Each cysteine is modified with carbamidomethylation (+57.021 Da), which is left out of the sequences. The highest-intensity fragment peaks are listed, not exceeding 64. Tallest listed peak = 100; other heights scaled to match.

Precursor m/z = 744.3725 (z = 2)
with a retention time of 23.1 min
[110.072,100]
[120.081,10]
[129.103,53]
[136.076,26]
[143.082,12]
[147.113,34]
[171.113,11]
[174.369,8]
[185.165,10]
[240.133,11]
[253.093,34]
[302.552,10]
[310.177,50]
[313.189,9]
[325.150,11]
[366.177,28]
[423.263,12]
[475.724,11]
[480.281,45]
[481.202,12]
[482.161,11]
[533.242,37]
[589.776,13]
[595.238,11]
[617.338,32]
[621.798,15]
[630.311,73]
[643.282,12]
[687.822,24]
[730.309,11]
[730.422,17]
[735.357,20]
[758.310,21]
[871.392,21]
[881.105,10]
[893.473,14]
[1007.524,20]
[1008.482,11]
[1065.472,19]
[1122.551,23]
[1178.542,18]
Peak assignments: 110.072 is imm(H), 129.103 is y1-H2O, 136.076 is imm(Y), 147.113 is y1, 171.113 is internal GL, 253.093 is internal DH, 310.177 is y2, 366.177 is b3, 423.263 is y3, 480.281 is y4, 481.202 is b4, 482.161 is internal DHDN, 533.242 is b9++, 589.776 is b10++, 595.238 is b5, 617.338 is y5, 621.798 is y10-NH3++, 630.311 is y10++, 687.822 is y11++, 730.309 is a6, 730.422 is y6, 735.357 is precursor-H2O++, 758.310 is b6, 871.392 is b7, 893.473 is y7, 1007.524 is y8, 1065.472 is b9, 1122.551 is y9, 1178.542 is b10
What it could be:
  IDHDNYIHGLYK | very high, 99%
Calculated mass: 1486.7205 Da; Precursor error: +6.7 ppm; Explained intensity: 87%; Bond coverage: 11 of 11; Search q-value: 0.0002; From protein: Pyridine nucleotide-disulfide oxidoreductase (ANACAC_01731, B0MDT8); Location: 85-96; Protein's organism: Anaerostipes caccae; Measured neutral mass: 1486.730 Da; Order not shown by the fragments: none

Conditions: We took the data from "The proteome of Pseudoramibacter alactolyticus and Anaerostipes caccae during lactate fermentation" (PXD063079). The study covers Anaerostipes caccae and Pseudoramibacter alactolyticus. Experimental condition: material: cells; time: mid-exponential phase. Digestion protease: trypsin. Recorded with HCD fragmentation (instrument: Q Exactive).